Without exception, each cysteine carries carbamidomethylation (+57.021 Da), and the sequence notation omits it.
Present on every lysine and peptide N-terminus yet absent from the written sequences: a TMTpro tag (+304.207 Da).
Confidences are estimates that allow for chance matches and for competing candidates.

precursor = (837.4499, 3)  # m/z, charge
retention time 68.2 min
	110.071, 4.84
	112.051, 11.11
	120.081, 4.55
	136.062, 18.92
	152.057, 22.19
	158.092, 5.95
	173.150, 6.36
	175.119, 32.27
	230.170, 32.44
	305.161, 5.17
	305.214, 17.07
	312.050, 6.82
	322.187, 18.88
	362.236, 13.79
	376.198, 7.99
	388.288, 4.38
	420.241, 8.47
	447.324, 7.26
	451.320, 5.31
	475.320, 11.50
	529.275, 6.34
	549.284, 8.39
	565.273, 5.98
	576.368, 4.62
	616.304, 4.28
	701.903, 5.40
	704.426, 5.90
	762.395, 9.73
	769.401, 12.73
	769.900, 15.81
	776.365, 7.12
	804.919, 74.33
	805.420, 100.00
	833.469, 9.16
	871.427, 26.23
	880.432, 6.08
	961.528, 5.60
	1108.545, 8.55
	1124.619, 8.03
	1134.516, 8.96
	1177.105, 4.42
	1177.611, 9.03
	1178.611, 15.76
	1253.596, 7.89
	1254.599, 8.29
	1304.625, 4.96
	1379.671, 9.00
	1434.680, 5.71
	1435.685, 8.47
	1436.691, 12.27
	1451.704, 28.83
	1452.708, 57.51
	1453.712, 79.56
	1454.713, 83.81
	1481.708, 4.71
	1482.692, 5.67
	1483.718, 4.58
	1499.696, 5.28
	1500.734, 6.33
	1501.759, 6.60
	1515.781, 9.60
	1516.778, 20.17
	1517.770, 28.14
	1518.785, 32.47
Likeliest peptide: SGSSQELDVKPSASPQER - 0.90
Modified residues: only the fixed ones | Theoretical neutral mass: 2509.3269 Da | Precursor mass error: +0.4 ppm | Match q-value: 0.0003 | Taxon: Homo sapiens | Observed mass: 2509.328 Da | Order taken from the database: S1-E6, L7-D8, V9-K10, P11-A13, P15-E17
Ion assignments: y1 at 175.12, y8 at 871.43, whole tag at 305.21, b8 at 1108.55, y4 at 529.28, b6 at 880.43, y1-NH3 at 158.09, y10 2+ at 701.90, y5 at 616.30

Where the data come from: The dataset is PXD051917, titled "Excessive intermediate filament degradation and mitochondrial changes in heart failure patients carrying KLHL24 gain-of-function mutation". The sample is from Homo sapiens. enzyme=trypsin. Instrument: Orbitrap Exploris 480 (fragmentation by HCD).